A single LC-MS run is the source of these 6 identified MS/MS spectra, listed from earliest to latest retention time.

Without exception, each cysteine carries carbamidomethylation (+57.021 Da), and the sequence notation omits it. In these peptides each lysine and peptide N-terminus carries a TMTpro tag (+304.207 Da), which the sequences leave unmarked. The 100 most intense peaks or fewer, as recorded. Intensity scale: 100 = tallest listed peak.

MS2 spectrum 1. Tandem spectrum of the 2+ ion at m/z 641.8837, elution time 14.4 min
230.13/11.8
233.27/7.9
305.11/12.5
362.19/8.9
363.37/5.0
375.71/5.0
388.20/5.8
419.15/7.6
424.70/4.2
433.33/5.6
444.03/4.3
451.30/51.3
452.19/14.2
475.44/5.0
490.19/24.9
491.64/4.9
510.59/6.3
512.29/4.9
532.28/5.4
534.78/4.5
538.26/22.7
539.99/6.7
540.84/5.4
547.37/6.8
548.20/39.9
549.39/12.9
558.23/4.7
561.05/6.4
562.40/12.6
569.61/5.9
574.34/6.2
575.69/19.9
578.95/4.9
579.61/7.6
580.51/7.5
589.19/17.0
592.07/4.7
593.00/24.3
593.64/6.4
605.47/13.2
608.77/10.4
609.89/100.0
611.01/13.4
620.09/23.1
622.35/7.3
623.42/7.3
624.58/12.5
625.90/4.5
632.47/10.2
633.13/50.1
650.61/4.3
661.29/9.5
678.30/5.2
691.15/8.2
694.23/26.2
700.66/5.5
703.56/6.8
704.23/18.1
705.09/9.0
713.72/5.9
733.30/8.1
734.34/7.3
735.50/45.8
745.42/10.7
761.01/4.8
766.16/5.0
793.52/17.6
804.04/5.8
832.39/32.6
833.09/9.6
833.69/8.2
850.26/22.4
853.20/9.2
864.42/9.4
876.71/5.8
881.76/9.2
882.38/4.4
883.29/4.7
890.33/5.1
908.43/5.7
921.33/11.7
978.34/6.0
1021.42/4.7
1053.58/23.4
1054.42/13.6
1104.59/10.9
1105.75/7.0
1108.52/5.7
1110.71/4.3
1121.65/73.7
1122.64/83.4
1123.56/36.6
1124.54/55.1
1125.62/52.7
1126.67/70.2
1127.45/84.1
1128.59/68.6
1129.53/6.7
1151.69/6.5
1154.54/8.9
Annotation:
b1+	362.19
b2+	419.15
y1+	451.30
y1+ 13C	452.19
b3+	490.19
b4+	589.19
parent-H2O++	633.13
y4+	694.23
y5+	793.52
b7+	832.39
y6+	864.42
y7+	921.33
Likeliest peptide: GGAVGGEK - probable
Elemental formula: C43[13C]14H97N11[15N]4O17
Explained intensity: 17%
Protein match: Galactosylgalactosylxylosylprotein 3-beta-glucuronosyltransferase 3 (B3gat3, P58158)
Location: 172-179
Species: Mus musculus

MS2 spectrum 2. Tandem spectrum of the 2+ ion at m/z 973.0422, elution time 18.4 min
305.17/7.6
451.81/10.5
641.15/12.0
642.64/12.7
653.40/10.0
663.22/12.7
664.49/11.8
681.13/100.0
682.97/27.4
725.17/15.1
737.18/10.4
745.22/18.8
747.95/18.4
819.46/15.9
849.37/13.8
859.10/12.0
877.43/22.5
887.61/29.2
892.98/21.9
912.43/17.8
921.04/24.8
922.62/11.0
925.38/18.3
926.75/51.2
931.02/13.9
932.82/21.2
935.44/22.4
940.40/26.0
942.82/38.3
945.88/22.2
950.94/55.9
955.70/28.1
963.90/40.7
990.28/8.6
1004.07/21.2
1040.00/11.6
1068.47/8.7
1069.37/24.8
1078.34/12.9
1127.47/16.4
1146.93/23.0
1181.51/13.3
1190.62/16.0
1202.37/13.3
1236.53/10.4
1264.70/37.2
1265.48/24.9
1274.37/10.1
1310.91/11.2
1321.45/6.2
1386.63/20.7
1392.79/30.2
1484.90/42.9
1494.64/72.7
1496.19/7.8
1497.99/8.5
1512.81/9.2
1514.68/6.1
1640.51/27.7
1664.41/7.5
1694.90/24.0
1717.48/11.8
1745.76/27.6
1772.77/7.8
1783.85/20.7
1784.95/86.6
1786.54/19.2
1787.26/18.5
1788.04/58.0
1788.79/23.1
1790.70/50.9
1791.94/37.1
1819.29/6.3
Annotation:
a3+	653.40
b3-H2O+ or y3-H2O+	663.22
b3-NH3+ or y3-NH3+	664.49
y3+ or b3+	681.13
b10++	747.95
b5+	877.43
parent-H2O++	963.90
y6+	1068.47
b7+	1127.47
y8+	1264.70
y10+	1484.90
b10+	1494.64
Likeliest peptide: RGYPVYSHTEK - probable
Elemental formula: C76[13C]14H139N19[15N]4O24
Explained intensity: 24%
Protein match: Glycine N-acyltransferase (Glyat, Q91XE0)
Location: 257-267
Species: Mus musculus

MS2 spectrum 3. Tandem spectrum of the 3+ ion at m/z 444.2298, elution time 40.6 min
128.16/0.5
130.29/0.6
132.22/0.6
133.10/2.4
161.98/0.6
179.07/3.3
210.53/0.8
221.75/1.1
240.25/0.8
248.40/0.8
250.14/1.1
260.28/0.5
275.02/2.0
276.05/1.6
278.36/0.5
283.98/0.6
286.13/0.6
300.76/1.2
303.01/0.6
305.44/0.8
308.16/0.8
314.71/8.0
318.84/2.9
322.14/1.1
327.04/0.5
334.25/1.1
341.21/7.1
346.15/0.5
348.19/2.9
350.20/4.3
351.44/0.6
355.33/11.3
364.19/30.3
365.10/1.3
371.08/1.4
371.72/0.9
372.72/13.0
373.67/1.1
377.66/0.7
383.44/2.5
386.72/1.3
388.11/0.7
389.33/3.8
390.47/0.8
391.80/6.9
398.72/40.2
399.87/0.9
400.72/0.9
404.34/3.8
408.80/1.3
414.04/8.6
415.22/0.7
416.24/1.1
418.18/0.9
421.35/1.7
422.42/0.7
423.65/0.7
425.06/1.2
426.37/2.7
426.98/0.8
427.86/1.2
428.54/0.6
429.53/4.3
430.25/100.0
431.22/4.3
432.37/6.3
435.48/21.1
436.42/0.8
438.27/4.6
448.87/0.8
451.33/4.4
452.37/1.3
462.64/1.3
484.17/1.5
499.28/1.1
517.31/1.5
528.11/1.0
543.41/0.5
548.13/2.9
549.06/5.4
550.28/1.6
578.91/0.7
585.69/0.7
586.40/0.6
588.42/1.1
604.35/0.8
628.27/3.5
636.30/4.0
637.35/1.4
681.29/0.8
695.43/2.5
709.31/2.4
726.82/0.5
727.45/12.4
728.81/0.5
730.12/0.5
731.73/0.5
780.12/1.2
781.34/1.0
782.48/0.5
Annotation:
y5++	318.84
y3+	389.33
y3+ 13C	390.47
b4++	391.80
b2+	548.13
y5+	636.30
y5+ 13C	637.35
b3+	695.43
Likeliest peptide: ENFSCLTR - probable
Elemental formula: C50[13C]7H92N14[15N]2O18S
Explained intensity: 6%
Protein match: Malate dehydrogenase, cytoplasmic (Mdh1, P14152)
Location: 150-157
Species: Mus musculus

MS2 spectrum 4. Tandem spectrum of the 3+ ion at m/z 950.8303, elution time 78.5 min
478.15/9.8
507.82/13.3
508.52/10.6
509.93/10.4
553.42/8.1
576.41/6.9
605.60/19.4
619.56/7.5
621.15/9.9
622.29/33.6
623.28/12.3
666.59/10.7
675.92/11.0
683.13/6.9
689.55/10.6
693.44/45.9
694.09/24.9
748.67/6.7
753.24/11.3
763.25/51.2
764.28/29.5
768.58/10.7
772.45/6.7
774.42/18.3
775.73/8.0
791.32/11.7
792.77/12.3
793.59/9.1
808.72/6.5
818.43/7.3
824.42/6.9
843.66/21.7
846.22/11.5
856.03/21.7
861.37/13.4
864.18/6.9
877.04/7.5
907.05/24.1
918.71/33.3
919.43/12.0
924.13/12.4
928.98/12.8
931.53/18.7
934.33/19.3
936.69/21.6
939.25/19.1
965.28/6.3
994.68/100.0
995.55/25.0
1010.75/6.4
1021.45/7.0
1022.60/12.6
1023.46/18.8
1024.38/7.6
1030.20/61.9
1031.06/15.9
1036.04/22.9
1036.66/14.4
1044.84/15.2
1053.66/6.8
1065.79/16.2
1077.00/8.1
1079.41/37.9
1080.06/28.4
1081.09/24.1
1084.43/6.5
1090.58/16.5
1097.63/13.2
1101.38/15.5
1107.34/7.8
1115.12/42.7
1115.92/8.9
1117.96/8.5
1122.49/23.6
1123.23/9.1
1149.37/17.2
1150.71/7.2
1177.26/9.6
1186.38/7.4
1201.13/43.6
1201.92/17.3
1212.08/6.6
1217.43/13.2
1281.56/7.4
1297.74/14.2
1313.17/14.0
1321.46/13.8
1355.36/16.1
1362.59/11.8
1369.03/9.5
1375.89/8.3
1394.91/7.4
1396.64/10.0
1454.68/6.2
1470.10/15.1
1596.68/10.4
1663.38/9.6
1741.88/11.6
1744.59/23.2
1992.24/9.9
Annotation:
y3+	622.29
y3+ 13C	623.28
y4+	693.44
b12++	748.67
b5+	763.25
b5+ 13C	764.28
y5-H2O+	774.42
y14-H2O++	856.03
b16++	994.68
b7+	1023.46
b7+ 13C	1024.38
b17++	1030.20
b18++	1079.41
b19++	1115.12
b8+	1122.49
Likeliest peptide: TAGTQPYVGTDTTENFAVANGK - probable
Elemental formula: C112[13C]14H198N28[15N]4O42
Explained intensity: 32%
Protein match: Ubiquitin carboxyl-terminal hydrolase 10 (Usp10, P52479)
Location: 260-281
Species: Mus musculus

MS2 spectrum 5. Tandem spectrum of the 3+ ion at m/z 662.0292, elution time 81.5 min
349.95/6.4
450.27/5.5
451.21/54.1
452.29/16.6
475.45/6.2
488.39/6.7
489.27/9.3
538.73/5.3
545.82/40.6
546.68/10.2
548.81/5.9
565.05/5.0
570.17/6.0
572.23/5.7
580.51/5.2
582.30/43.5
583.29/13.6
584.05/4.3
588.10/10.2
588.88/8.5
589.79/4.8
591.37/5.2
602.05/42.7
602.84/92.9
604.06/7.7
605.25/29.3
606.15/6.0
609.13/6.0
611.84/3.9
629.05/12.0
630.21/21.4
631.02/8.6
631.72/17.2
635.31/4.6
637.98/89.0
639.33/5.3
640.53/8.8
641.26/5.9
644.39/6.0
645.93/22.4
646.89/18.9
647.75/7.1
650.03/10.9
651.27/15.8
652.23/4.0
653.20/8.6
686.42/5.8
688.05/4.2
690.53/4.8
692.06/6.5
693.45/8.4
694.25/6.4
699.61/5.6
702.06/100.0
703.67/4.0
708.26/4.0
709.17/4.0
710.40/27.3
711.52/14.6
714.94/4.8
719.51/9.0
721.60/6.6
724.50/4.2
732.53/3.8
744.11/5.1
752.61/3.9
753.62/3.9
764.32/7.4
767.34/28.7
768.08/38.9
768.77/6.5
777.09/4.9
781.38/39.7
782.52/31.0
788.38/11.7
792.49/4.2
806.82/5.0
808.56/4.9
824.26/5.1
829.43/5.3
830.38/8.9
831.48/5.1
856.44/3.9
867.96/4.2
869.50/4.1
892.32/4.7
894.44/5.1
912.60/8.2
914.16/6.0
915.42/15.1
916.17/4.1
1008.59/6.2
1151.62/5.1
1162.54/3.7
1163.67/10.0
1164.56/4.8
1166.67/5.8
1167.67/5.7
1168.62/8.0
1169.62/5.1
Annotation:
y1+	451.21
y1+ 13C	452.29
b7++	545.82
y2+	582.30
y2+ 13C	583.29
b8++	602.05
b9-H2O++	629.05
b9++	637.98
b3+	641.26
b10++	702.06
y3+	710.40
y3+ 13C	711.52
b11++	767.34
y4+	781.38
b5+	829.43
y5+	894.44
y6+	1008.59
Likeliest peptide: QHAGMFNIAQMK - confident
Elemental formula: C75[13C]14H144N20[15N]4O22S2
Explained intensity: 42%
Protein match: Molybdenum cofactor biosynthesis protein 1 (Mocs1, Q5RKZ7)
Location: 365-376
Species: Mus musculus

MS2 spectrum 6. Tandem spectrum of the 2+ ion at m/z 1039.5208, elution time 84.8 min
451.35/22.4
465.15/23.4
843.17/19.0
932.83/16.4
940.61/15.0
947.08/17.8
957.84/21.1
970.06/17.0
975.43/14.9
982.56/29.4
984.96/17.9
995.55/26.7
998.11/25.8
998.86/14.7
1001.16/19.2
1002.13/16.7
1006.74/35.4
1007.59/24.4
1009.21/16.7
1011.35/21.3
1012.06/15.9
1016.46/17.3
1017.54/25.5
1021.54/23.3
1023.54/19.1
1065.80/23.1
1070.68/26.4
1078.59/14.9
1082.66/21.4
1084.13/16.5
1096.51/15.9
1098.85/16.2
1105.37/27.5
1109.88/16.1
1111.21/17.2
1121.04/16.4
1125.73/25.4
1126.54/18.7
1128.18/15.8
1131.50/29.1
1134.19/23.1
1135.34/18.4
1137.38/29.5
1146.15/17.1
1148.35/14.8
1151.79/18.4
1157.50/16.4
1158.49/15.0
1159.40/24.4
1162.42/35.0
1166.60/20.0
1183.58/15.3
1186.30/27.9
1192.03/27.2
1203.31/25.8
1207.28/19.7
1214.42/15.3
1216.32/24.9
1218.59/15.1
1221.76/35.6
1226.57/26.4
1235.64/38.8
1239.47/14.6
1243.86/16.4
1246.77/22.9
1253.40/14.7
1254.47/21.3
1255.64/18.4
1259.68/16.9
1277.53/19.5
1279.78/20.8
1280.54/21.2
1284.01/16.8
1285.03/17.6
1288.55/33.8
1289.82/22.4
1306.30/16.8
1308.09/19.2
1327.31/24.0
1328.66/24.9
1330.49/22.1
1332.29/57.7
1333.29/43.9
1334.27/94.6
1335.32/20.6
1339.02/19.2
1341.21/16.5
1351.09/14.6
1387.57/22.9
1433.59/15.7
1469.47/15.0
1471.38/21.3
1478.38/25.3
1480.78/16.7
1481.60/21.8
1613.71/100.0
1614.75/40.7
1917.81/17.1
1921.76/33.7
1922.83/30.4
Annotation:
b1+	465.15
b8+	1226.57
y11+	1288.55
y12+	1387.57
y14+	1613.71
y14+ 13C	1614.75
Likeliest peptide: CPEVYTTAWAYVSAR - probable
Elemental formula: C88[13C]7H141N21[15N]2O27S
Explained intensity: 11%
Protein match: Peroxisomal acyl-coenzyme A oxidase 2 (Acox2, Q9QXD1)
Location: 495-509
Species: Mus musculus

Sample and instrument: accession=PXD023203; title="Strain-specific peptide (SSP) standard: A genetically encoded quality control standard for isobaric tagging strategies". Origin (species): Mus musculus. Recorded for this sample: material: liver; mixed channels: liver from 8 mouse strains (129S1/SvImJ, A/J, C57BL/6J, CAST/EiJ, NOD/ShiLtJ, NZO/HlLtJ, PWK/PhJ, WSB/EiJ). The peptides result from digestion with trypsin. Mass spectrometer Orbitrap Eclipse, fragmentation CID. Low-resolution MS/MS; allow 0.5 m/z on fragment masses.